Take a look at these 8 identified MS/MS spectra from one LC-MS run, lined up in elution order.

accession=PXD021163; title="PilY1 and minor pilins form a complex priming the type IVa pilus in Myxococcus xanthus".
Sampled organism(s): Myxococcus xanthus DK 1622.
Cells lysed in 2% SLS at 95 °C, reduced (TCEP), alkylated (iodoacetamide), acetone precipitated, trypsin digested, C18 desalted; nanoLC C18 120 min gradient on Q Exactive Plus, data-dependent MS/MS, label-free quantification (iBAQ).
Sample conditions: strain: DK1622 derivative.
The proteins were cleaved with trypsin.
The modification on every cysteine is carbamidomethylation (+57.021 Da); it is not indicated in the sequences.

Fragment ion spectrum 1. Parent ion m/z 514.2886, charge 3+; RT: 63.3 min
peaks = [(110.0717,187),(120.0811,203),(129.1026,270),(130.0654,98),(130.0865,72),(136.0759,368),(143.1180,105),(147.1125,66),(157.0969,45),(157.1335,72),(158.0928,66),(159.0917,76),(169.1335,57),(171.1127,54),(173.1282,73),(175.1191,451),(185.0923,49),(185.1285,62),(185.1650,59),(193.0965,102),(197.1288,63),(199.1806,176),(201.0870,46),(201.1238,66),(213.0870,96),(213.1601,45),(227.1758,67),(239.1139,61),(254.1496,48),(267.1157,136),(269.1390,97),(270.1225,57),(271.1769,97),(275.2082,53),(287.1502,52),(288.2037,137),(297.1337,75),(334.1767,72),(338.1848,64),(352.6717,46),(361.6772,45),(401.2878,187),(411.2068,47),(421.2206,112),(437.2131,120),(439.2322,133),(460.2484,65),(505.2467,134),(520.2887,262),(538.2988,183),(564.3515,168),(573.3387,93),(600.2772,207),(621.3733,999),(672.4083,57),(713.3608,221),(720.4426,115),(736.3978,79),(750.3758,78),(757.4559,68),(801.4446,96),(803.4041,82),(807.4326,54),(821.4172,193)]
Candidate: VTHTVPDAVGYILR (99%)
Ion assignments: y1 +R = 175.12, y2 +L = 288.20, y3 +I = 401.29, y4 +Y = 564.35, y5 +G = 621.37, y6 +V = 720.44, b2 +VT = 201.12, b3 +H = 338.18, b4 +T = 439.23, b5 +V = 538.30, b7 +PD = 750.38, b8 +A = 821.42, y1-NH3 = 158.09, y2-NH3 = 271.18, b4-H2O = 421.22, b5-H2O = 520.29, b8-H2O = 803.40, a2 = 173.13, internal VG-CO = 129.10, internal AV-CO = 143.12, internal VG = 157.10, internal VP-CO = 169.13, internal AV = 171.11, internal PD-CO = 185.09, internal VP = 197.13, internal IL-CO = 199.18, internal PD = 213.09, internal IL = 227.18, internal TH = 239.11, internal GYI = 334.18, immonium H = 110.07, immonium Y = 136.08

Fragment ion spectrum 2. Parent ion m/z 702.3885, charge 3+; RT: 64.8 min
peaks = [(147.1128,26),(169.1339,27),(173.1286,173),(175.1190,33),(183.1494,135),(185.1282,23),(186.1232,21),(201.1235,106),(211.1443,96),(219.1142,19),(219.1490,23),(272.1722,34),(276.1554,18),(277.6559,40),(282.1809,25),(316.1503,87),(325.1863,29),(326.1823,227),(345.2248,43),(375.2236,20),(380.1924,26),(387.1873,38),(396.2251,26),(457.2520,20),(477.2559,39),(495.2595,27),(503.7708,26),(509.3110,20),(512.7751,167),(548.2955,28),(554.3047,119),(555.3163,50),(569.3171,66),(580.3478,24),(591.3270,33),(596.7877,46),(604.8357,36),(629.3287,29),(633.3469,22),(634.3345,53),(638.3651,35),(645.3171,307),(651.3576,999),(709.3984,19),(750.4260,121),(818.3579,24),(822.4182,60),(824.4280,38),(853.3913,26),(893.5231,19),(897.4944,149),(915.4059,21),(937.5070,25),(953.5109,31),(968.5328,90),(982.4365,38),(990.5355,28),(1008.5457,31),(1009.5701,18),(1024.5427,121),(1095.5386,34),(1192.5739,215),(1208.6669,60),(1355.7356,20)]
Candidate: SLDAGGKPVQALAFVPPANPR (99%)
Ion assignments: y1 +R = 175.12, y2 +P = 272.17, y4 +AN = 457.25, y5 +P = 554.30, y5++ = 277.66, y6 +P = 651.36, y6++ = 326.18, y7 +V = 750.43, y8 +F = 897.49, y9 +A = 968.53, y20++ = 1009.57, b2 +SL = 201.12, b3 +D = 316.15, b4 +A = 387.19, b7 +GGK = 629.33, b10 +PVQ = 953.51, b10++ = 477.26, b11 +A = 1024.54, b11++ = 512.78, b12++ +L = 569.32, b13 +A = 1208.67, b13++ = 604.84, b14 +F = 1355.74, y6-NH3 = 634.33, b11-H2O++ = 503.77, a2 = 173.13, internal AL = 185.13, internal GK = 186.12, internal AF = 219.11, internal PVQ = 325.19, internal PPAN = 380.19, internal PVQA = 396.23, internal PVQAL = 509.31, internal PVQALA = 580.35

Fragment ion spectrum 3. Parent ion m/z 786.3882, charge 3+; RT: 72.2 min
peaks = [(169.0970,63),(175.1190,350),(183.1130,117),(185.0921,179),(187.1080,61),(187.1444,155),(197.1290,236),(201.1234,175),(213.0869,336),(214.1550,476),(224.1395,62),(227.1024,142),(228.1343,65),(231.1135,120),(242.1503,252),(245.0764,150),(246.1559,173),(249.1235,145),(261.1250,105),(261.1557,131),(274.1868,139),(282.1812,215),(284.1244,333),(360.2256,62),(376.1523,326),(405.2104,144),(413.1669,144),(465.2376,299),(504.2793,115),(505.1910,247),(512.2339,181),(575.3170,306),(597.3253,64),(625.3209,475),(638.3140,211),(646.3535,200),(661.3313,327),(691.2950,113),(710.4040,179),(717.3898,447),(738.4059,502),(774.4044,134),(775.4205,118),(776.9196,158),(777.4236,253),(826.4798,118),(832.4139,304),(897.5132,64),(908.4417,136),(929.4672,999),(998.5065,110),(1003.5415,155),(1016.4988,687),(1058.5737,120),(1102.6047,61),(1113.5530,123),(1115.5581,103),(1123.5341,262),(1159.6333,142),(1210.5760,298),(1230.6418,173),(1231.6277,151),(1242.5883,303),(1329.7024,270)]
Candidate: LPADEVLPYDEVSPDAAAVTER (99%)
Ion assignments: y1 +R = 175.12, y3 +TE = 405.21, y4 +V = 504.28, y5 +A = 575.32, y6 +A = 646.35, y7 +A = 717.39, y8 +D = 832.41, y9 +P = 929.47, y9++ = 465.24, y10 +S = 1016.50, y11 +V = 1115.56, b3 +LPA = 282.18, b6 +DEV = 625.32, b7 +L = 738.41, b9 +PY = 998.51, b10 +D = 1113.55, b11 +E = 1242.59, a6 = 597.33, a7 = 710.40, internal PA = 169.10, internal VT-H2O = 183.11, internal SP = 185.09, internal VS = 187.11, internal VT = 201.12, internal PD = 213.09, internal AAV = 242.15, internal DE = 245.08, internal PY = 261.13, internal PAD = 284.12, internal PYD = 376.15, internal PADE = 413.17, internal PYDE = 505.19, internal PADEV = 512.23, internal PYDEVS = 691.30

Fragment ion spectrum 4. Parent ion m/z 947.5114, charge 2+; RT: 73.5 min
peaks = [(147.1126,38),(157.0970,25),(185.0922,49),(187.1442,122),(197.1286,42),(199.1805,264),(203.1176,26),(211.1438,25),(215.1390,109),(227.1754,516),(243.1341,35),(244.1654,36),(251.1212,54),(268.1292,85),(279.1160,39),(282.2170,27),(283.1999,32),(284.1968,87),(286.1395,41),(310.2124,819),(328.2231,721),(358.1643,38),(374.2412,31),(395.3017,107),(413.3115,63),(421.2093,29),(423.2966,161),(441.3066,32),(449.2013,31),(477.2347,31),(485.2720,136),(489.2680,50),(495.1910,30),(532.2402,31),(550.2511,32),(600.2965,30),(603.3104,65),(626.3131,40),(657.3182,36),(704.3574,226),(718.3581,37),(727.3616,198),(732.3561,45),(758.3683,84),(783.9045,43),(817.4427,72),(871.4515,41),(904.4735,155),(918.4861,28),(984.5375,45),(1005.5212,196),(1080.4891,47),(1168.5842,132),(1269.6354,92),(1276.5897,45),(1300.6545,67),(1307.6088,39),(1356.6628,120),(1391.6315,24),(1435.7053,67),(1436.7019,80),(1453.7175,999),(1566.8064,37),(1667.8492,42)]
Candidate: LLTLPSTYTSITNDQVK (99%)
Ion assignments: y1 +K = 147.11, y3 +QV = 374.24, y4 +D = 489.27, y5 +N = 603.31, y6 +T = 704.36, y7 +I = 817.44, y8 +S = 904.47, y9 +T = 1005.52, y10 +Y = 1168.58, y11 +T = 1269.64, y12 +S = 1356.66, y13 +P = 1453.72, y13++ = 727.36, y14 +L = 1566.81, y14++ = 783.90, y15 +T = 1667.85, b2 +LL = 227.18, b3 +T = 328.22, b4 +L = 441.31, y11-H2O++ = 626.31, y13-H2O = 1435.71, y13-NH3 = 1436.70, y13-H2O++ = 718.36, b3-H2O = 310.21, b4-H2O = 423.30, a2 = 199.18, a4 = 413.31, internal PS-CO = 157.10, internal PS = 185.09, internal LT-CO = 187.14, internal LT-H2O = 197.13, internal LP = 211.14, internal LT = 215.14, internal PST-H2O = 268.13, internal PST = 286.14, internal PSTY = 449.20, internal PSTYT = 550.25

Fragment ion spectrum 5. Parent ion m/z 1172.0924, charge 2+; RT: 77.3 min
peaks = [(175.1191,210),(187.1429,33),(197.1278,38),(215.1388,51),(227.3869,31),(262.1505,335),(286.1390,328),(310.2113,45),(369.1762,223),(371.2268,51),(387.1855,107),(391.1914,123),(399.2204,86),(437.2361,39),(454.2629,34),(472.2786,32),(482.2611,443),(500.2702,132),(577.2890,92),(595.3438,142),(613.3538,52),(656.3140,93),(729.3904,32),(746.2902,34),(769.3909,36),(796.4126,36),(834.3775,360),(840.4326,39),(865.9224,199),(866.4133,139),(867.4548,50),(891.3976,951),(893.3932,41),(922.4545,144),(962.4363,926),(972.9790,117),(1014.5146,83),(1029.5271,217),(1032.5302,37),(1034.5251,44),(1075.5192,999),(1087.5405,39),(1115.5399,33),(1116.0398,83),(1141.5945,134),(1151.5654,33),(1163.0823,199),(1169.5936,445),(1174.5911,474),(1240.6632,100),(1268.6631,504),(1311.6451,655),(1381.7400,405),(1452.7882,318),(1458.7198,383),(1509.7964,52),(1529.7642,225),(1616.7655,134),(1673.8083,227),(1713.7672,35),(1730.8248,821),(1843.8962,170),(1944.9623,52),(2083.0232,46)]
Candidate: IGDLTIGGSAFHVIAGPCSVESR (99%)
Ion assignments: y1 +R = 175.12, y2 +S = 262.15, y3 +E = 391.19, y5 +SV = 577.29, y7 +PC = 834.38, y8 +G = 891.40, y9 +A = 962.44, y10 +I = 1075.52, y11 +V = 1174.59, y12 +H = 1311.65, y13 +F = 1458.72, y14 +A = 1529.76, y15 +S = 1616.77, y16 +G = 1673.81, y17 +G = 1730.82, y17++ = 865.92, y18 +I = 1843.90, y18++ = 922.45, y19 +T = 1944.96, y19++ = 972.98, y20++ +L = 1029.53, y22++ +GD = 1115.54, b3 +IGD = 286.14, b4 +L = 399.22, b5 +T = 500.27, b6 +I = 613.35, b11 = 1032.53, b12 +H = 1169.59, b13 +V = 1268.66, b14 +I = 1381.74, b15 +A = 1452.79, b16 +G = 1509.80, y17-NH3 = 1713.77, b5-H2O = 482.26, b6-H2O = 595.34, b9-H2O = 796.41, b10-H2O = 867.45, b11-H2O = 1014.51, b12-H2O = 1151.57, a4 = 371.23, a5 = 472.28, a12 = 1141.59, a13 = 1240.66, precursor-H2O++ = 1163.08, internal LT-CO = 187.14, internal LT-H2O = 197.13, internal LT = 215.14, internal GDLT = 387.19, y22++ isotope = 1116.04

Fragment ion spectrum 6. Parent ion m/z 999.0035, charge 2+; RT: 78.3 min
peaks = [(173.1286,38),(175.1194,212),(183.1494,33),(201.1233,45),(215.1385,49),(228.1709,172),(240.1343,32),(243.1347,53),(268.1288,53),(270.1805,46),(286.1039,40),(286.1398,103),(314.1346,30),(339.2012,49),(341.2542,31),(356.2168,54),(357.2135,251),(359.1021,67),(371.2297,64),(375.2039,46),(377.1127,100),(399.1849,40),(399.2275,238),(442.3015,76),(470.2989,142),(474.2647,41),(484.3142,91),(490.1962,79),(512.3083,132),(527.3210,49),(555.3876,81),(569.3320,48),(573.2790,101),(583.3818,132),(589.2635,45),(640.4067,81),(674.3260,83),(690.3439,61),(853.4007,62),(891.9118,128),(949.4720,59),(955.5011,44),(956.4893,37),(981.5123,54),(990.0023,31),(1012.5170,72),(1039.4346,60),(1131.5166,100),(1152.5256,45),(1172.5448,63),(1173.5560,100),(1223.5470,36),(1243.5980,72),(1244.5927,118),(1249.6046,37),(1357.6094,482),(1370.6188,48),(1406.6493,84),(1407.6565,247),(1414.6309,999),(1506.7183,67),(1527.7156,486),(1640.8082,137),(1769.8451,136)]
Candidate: VKEILGPEMFYSEVAER (99%)
Ion assignments: y1 +R = 175.12, y4 +VAE = 474.26, y6 +SE = 690.34, y7 +Y = 853.40, y9 +MF = 1131.52, y11 +PE = 1357.61, y12 +G = 1414.63, y13 +L = 1527.72, y14 +I = 1640.81, y15 +E = 1769.85, y16++ +K = 949.47, b2 +VK = 228.17, b3 +E = 357.21, b4 +I = 470.30, b5 +L = 583.38, b6 +G = 640.41, b3-H2O = 339.20, b13-NH3 = 1506.72, a4 = 442.30, a5 = 555.39, precursor-H2O++ = 990.00, internal EI-CO = 215.14, internal EI = 243.13, internal EIL = 356.22, internal KEI = 371.23, internal KEIL = 484.31

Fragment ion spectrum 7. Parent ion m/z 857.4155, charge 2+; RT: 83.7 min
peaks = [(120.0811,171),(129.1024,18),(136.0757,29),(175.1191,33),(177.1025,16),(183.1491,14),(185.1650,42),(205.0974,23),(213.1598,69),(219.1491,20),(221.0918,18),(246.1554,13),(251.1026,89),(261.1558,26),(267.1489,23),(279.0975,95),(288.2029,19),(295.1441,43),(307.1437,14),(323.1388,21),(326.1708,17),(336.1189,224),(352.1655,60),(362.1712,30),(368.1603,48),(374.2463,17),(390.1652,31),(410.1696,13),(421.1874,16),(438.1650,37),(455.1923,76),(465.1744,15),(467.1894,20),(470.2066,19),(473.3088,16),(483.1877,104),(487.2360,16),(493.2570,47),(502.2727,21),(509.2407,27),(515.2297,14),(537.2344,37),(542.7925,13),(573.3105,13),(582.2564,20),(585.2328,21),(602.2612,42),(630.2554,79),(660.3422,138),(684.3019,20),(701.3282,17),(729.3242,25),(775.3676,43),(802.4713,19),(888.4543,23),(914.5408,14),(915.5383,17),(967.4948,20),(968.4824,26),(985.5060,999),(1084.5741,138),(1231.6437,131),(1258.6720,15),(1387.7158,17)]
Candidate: DYGFFVPLDSAGAQAR (99%)
Ion assignments: y1 +R = 175.12, y2 +A = 246.16, y5 +GAQ = 502.27, y6 +A = 573.31, y7 +S = 660.34, y8 +D = 775.37, y9 +L = 888.45, y10 +P = 985.51, y10++ = 493.26, y11 +V = 1084.57, y11++ = 542.79, y12 +F = 1231.64, b2 +DY = 279.10, b3 +G = 336.12, b4 +F = 483.19, b5 +F = 630.26, b6 +V = 729.32, y10-H2O = 967.49, y10-NH3 = 968.48, b4-H2O = 465.17, a2 = 251.10, a4 = 455.19, a5 = 602.26, a6 = 701.33, internal GF-CO = 177.10, internal GF = 205.10, internal YG = 221.09, internal FF-CO = 267.15, internal FF = 295.14, internal PLD = 326.17, internal GFF = 352.17, internal YGF = 368.16, internal YGFF = 515.23, immonium F = 120.08, immonium Y = 136.08

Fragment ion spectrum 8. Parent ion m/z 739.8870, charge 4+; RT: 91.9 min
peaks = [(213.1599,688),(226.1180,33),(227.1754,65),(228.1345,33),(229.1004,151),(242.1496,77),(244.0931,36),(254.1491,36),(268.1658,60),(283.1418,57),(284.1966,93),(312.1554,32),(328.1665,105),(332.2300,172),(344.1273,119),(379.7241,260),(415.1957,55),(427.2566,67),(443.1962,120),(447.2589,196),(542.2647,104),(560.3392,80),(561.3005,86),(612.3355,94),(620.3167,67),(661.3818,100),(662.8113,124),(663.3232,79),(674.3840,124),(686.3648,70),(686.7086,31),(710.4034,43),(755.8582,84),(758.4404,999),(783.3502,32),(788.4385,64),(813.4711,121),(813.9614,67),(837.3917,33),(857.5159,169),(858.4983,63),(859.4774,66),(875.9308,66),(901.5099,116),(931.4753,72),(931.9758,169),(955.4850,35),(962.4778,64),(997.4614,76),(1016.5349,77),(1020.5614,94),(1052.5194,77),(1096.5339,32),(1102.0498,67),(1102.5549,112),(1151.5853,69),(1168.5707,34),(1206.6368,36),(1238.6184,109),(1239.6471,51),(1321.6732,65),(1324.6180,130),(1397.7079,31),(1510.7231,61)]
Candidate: VLVDPMVVDASGHTTIDWYVPTLDGKK (99%)
Ion assignments: y3 +GKK = 332.23, y4 +D = 447.26, y5 +L = 560.34, y6 +T = 661.38, y7 +P = 758.44, y7++ = 379.72, y8 +V = 857.52, y9 +Y = 1020.56, y10 +W = 1206.64, y11 +D = 1321.67, y19++ = 1052.52, y20++ +V = 1102.05, y21++ +V = 1151.59, b2 +VL = 213.16, b4 +VD = 427.26, b17++ = 875.93, internal PM = 229.10, internal VDP = 312.16, internal PMV = 328.17, internal DPM = 344.13, internal IDW = 415.20, internal VDPM = 443.20, internal PMVVD = 542.26, internal PTLDGK = 612.34, y20++ isotope = 1102.55